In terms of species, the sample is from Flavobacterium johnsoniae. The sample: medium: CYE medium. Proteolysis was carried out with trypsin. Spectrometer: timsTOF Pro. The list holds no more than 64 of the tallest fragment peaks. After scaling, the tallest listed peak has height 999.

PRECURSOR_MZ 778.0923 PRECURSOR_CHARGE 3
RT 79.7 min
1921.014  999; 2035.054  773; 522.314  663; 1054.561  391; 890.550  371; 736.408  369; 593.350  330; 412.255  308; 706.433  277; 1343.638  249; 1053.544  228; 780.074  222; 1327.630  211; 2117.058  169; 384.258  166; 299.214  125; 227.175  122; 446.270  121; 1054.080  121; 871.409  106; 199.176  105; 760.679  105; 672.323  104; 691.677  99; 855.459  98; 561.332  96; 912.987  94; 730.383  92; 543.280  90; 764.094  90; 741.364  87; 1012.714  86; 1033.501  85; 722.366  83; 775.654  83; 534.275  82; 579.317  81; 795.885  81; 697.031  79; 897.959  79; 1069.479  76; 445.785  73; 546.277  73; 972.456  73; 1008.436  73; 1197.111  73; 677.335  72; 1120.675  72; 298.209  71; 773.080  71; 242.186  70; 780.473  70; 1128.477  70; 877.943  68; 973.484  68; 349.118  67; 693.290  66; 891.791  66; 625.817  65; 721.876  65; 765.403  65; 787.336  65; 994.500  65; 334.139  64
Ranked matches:
  IIANPNC[Carbamidomethyl]STIQMVLALAPLHR (very high, 99%)
Formula: C102H174N30O28S2; Monoisotopic mass: 2331.2555 Da; Error: -0.2 ppm; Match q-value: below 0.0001; Protein match: Aspartate-semialdehyde dehydrogenase (asd, A0A1J7BVL8); Residues: 120-140
Identified fragments:
b2 227.175
b3 298.209
int. C[Carbamidomethyl]ST 349.118
a4 384.258
b4 412.255
y8(2+) 445.785
y4 522.314
y5 593.350
y6 706.433
y15(2+) 855.459
y8 890.550
y19(2+) 1053.544
y10 1120.675
b12 1343.638
y17 1921.014
y18 2035.054